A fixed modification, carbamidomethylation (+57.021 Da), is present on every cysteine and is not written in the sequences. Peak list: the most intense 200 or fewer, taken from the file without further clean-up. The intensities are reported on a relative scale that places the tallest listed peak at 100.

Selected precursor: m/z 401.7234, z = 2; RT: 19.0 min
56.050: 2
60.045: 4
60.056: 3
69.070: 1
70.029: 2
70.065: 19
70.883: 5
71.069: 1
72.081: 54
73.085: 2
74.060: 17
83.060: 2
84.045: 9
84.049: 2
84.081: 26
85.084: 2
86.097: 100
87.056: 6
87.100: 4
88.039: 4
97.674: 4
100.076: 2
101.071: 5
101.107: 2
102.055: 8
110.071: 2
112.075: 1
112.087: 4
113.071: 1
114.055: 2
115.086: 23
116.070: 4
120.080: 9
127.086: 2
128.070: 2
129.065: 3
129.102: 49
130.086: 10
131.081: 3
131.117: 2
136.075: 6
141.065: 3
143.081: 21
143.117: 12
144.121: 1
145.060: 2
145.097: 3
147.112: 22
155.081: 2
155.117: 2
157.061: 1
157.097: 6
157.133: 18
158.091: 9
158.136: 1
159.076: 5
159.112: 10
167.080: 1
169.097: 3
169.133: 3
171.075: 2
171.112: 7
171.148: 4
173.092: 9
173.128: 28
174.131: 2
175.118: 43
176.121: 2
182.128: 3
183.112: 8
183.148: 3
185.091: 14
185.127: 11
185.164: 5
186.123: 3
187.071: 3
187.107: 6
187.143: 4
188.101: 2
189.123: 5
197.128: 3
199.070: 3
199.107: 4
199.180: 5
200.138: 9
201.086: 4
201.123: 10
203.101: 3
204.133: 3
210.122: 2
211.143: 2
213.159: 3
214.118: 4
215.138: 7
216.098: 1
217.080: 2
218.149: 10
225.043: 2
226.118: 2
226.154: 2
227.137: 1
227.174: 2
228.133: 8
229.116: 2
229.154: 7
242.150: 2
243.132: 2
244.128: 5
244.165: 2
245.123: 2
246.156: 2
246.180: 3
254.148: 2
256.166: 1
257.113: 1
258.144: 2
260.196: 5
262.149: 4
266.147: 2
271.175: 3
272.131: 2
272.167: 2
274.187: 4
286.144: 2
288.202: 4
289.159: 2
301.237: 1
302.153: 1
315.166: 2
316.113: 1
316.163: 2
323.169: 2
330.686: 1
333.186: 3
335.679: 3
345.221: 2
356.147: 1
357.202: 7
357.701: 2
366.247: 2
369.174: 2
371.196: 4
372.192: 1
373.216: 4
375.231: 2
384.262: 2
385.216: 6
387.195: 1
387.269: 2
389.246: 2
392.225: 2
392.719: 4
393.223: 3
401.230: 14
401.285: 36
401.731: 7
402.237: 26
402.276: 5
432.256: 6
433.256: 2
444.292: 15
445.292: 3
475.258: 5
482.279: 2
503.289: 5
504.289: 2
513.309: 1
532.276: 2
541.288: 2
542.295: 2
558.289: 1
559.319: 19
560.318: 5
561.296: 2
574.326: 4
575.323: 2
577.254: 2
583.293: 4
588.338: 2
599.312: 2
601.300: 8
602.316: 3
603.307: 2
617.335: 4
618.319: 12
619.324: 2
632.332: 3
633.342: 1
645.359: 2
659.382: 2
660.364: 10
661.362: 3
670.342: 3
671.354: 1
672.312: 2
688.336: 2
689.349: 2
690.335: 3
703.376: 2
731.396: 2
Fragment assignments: y1 (175.118); y2 (262.149); y3 (333.186); y4 (432.256); y5 (561.296); y6 (632.332); y7 (703.376); b2 (171.112); b3 (242.150); y1-NH3 (158.091); y2-NH3 (245.123); y3-NH3 (316.163); a2 (143.117); p-H2O++ (392.719); immonium S (60.045); immonium V (72.081); immonium E-H2O (84.045); immonium E (102.055); immonium R-NH3 (112.087); immonium V M+1 (73.085); a2 M+1 (144.121); y1 M+1 (176.121); p-H2O++ M+1 (393.223); y4 M+1 (433.256)
First choice: VAAEVASR
P(correct): 45%
Runners-up: AAVEEKR [30%]; other [25%]

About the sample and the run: The protease used was trypsin. Tandem mass spectra were obtained on Q Exactive Plus by means of HCD fragmentation.